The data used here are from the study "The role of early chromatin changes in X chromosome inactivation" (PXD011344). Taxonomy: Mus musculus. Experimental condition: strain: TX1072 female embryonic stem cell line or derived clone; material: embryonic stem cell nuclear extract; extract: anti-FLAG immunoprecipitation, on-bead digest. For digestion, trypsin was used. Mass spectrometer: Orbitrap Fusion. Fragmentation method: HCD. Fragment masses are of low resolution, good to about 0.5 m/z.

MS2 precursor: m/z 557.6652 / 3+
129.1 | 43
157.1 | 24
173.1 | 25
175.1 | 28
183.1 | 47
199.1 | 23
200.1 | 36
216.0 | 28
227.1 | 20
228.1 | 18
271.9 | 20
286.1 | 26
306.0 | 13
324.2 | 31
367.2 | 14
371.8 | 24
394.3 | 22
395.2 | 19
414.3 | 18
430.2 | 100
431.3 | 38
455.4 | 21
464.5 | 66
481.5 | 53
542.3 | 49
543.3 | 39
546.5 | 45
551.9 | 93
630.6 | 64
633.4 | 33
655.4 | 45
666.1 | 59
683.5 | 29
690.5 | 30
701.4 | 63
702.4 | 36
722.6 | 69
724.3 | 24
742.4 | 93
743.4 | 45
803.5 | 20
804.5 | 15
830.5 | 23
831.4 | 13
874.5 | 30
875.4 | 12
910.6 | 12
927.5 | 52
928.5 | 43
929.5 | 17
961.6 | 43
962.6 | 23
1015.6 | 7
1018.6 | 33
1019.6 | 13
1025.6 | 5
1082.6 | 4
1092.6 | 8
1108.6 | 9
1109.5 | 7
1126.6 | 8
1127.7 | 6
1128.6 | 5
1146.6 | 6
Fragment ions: p-H2O^3 551.9, y13^2 722.6, y11^2 630.6, y12^2 666.1, y1-H2O 129.1, a2 200.1, y9 1018.6, y6 690.5, b4-H2O 394.3, y7 803.5, y9 isotope 1019.6, y10 1146.6
Top hit: QVLALQSQLADTKKK
Certainty: very strong, 99%
Elemental formula: C73H131N21O23; Source protein: Myosin-10 (Myh10, Q61879); Observed mass: 1669.974 Da; Order not fixed by the main ion series: Q1-V2, S7-Q8, A10-K15